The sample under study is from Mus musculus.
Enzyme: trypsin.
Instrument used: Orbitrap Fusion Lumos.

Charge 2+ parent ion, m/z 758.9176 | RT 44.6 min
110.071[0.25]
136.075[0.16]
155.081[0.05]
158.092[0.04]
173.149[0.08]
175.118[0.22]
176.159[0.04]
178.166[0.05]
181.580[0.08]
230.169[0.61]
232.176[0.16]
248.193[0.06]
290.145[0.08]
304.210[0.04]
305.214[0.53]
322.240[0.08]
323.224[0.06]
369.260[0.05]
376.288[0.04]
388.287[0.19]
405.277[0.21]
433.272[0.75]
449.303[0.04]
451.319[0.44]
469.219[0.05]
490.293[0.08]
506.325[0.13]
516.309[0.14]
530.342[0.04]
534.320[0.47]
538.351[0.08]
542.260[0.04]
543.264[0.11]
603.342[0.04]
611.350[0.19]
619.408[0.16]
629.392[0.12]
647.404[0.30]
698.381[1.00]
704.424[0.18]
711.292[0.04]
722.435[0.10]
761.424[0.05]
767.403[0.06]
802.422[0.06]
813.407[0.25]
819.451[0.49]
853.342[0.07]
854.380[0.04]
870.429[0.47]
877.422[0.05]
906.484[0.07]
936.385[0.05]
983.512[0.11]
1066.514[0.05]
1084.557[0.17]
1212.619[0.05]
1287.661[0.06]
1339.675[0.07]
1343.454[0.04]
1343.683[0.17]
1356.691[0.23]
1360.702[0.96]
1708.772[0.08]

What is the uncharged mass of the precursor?
1515.821 Da, which is the difference m/z − 1.00728 multiplied by 2.

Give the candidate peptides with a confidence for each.
(tmtpro)-QTIGN(deam)SC(cam)K(tmtpro)
Estimated confidence: 0.99

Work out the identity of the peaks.
* 305.214 = cleaved tag
* 405.277 = a_1
* 433.272 = b_1
* 451.319 = y_1
* 506.325 = a_2
* 516.309 = b_2-H2O
* 534.320 = b_2
* 611.350 = y_2
* 619.408 = a_3
* 629.392 = b_3-H2O
* 647.404 = b_3
* 698.381 = y_3
* 704.424 = b_4
* 802.422 = b_5-NH3
* 813.407 = y_4
* 819.451 = b_5
* 870.429 = y_5
* 906.484 = b_6
* 983.512 = y_6
* 1066.514 = b_7
* 1084.557 = y_7

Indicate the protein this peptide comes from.
Eukaryotic translation initiation factor 5 (Eif5, P59325), residues 116 to 123.

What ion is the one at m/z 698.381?
m/z 698.381 is y_3: the last 3 residues (SCK), charge 1+.

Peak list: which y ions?
y1, y2, y3, y4, y5, y6 and y7.